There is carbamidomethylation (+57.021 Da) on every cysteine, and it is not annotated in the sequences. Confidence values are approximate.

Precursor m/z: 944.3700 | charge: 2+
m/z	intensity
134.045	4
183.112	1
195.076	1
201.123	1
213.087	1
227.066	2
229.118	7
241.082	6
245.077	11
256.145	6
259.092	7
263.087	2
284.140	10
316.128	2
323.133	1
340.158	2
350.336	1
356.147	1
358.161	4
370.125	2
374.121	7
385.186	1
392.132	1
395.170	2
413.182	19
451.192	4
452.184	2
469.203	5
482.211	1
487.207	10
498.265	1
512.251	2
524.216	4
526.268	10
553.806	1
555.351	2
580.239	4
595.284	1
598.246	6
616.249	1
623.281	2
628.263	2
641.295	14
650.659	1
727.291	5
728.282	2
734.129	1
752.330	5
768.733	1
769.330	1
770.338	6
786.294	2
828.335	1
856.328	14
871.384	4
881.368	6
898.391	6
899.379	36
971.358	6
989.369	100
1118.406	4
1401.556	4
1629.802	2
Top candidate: LDQ(+0.98)EPWEPGGQEEEED
Confidence in the match: high
Formula: C79H110N18O36; Calculated monoisotopic mass: 1886.7330 Da; Matched intensity: 74%; Backbone bonds with an ion: 8 of 15; Protein match: Sorting nexin-15 (SNX15, Q9NRS6); Protein's organism: Homo sapiens; Measured neutral mass: 1886.725 Da
Ion assignments: {"y9": 989.369, "b7": 899.379, "int EPW": 413.182, "y2-H2O": 245.077, "int PW": 284.140, "b4": 487.207, "b2": 229.118, "y3-H2O": 374.121, "int Q(+0.98)E": 259.092, "b7-H2O": 881.368, "int Q(+0.98)E-H2O": 241.082, "y9-H2O": 971.358, "int PGGQEE": 598.246, "b6": 770.338, "int PW-CO": 256.145, "int PGGQE": 469.203, "b6-H2O": 752.330, "b3": 358.161, "a7": 871.384, "y10": 1118.406, "y12": 1401.556, "y1": 134.045, "int WE": 316.128, "y2": 263.087, "int EPW-H2O": 395.170, "a2": 201.123, "y3": 392.132, "int Q(+0.98)EP": 356.147}

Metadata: Biological source: Homo sapiens. Precursors were fragmented using HCD.